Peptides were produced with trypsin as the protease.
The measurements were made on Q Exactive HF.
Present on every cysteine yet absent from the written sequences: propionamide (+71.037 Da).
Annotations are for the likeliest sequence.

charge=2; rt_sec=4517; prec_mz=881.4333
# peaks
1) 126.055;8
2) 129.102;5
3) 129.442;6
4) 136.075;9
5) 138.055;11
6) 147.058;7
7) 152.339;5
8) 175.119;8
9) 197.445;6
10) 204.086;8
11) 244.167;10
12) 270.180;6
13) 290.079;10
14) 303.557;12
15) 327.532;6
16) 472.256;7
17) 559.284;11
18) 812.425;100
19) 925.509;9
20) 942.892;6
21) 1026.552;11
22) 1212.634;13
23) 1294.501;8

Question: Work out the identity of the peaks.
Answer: y1 +R = 175.119, y4 +PAE = 472.256, y5 +S = 559.284, y8 +PGV = 812.425, y9 +I = 925.509, y10 +T = 1026.552, y11 +W = 1212.634, int. CD = 290.079

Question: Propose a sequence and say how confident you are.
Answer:
* IFCDWTIPGVSPAER - 99%

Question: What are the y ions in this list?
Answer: y1, y4, y5, y8, y9, y10 and y11.

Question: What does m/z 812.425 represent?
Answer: Identity of m/z 812.425: y8 - the last 8 residues (PGVSPAER), charge 1+.